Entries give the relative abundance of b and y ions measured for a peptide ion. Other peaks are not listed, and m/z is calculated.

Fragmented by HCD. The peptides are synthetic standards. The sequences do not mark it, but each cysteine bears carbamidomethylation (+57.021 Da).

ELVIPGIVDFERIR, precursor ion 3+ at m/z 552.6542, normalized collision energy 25
243.13 (50) "b2"
342.20 (40) "b3"
552.81 (40) "y9^2"
601.34 (999) "y10^2"
657.88 (140) "y11^2"
707.41 (210) "y12^2"

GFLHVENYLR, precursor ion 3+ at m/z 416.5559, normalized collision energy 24
175.12 (140) "y1"
205.10 (170) "b2"
226.14 (40) "y3^2"
288.20 (360) "y2"
451.27 (270) "y3"
455.24 (60) "b4"
465.74 (579) "y7^2"
522.29 (999) "y8^2"
554.31 (50) "b5"
565.31 (230) "y4"
595.82 (40) "y9^2"
683.35 (80) "b6"
694.35 (190) "y5"
793.42 (410) "y6"
797.39 (60) "b7"
930.48 (10) "y7"

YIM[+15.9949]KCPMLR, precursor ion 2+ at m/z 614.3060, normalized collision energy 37
175.12 (454) "y1"
277.15 (216) "b2"
288.20 (102) "y2"
402.71 (91) "y6^2"
476.23 (159) "y7^2"
516.30 (840) "y4"
532.77 (102) "y8^2"
676.33 (999) "y5"
804.42 (693) "y6"
951.46 (159) "y7"